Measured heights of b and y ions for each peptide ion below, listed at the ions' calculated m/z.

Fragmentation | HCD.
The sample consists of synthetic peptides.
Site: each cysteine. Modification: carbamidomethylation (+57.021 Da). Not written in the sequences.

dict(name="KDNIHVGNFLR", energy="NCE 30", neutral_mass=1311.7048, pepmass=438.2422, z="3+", x=[175.119,244.129,275.161,288.203,304.661,353.206,354.195,358.172,382.706,421.735,435.271,439.728,471.256,478.277,513.262,535.299,549.314,569.804,592.812,606.336,608.315,705.404,842.463,878.448,955.547,1025.516], height=[13,3,1,4,24,6,3,1,2,27,6,2,12,4,2,8,13,1,49,100,26,41,10,1,1,1], label=["y1","b2","y4++","y2","b5++","y6++","b6++","b3","b7++","y7++","y3","b8++","b4","y8++","b9++","y9++","y4","b10++","y10++","y5","b5","y6","y7","b8","y8","b9"])

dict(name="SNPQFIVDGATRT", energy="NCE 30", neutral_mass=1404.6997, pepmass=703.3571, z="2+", x=[120.066,202.082,276.167,299.135,360.188,377.214,427.194,448.251,490.264,505.273,554.293,574.262,602.820,620.300,687.346,719.368,786.414,832.452,979.521,1107.579,1204.632], height=[1,14,2,3,1,4,6,2,1,31,2,8,100,27,3,46,1,40,53,8,13], label=["y1","b2","y2","b3","y7++","y3","b4","y4","y9++","y5","y10++","b5","y11++","y6","b6","y7","b7","y8","y9","y10","y11"])

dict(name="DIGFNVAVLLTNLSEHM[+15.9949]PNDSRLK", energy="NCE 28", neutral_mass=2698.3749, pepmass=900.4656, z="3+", x=[229.118,286.140,433.208,503.330,547.251,646.320,665.314,717.357,721.856,778.878,816.425,829.402,862.454,885.944,929.509,942.486,992.020,1027.539,1077.073,1113.547,1134.094,1207.628,1236.139], height=[30,29,9,12,10,23,3,9,2,9,4,24,2,23,3,48,44,100,30,3,44,7,49], label=["b2","b3","b4","y4","b5","b6","y11++","b7","y12++","y13++","b8","y14++","b16++","y15++","b9","y16++","y17++","y18++","y19++","y9","y20++","y21++","y22++"])

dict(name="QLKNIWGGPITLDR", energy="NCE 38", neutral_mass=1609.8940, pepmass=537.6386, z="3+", x=[175.119,242.150,252.642,290.146,357.711,392.229,403.230,420.740,449.251,484.288,497.777,504.278,554.319,564.314,597.372,617.362,621.336,685.383,714.414,771.436,783.451,828.457,840.473,897.494,1014.537,1127.621,1241.664], height=[46,4,1,7,17,1,19,1,6,6,1,100,1,1,8,41,1,1,35,20,1,71,1,3,6,1,1], label=["y1","b2","y4++","y2","y6++","b6++","y3","b7++","b8++","b4","b9++","y4","b10++","y10++","b5","y5","y11++","y12++","y6","y7","b6","y8","b7","b8","y9","y10","y11"])

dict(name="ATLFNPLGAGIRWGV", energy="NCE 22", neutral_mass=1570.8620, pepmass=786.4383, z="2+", x=[173.092,175.108,286.176,361.187,433.245,513.298,517.288,547.287,570.320,606.348,630.372,643.854,644.340,687.394,699.388,700.396,727.899,750.920,757.424,758.431,814.446,815.452,885.483,928.536,942.504,1025.589,1055.588,1139.632,1211.690,1286.700,1399.784], height=[3,1,9,17,18,12,33,44,13,4,6,17,12,41,16,22,14,4,11,17,5,39,15,6,3,100,11,32,11,8,1], label=["b2","y2","b3","y3","b4","y10++","y4","b5","y11++","b12++","y5","y12++","b6","y6","b13++","y13++","b14++","y14++","b7","y7","b8","y8","b9","y9","b10","y10","b11","y11","b12","y12","y13"])

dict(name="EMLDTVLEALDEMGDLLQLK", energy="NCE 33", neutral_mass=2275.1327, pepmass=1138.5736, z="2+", x=[147.113,260.197,261.090,388.255,590.249,614.424,689.317,786.472,917.512,1046.555,1161.582,1274.666,1345.703,1587.830], height=[27,43,27,49,31,35,51,49,36,34,82,52,100,31], label=["y1","y2","b2","y3","b5","y5","b6","y7","y8","y9","y10","y11","y12","y14"])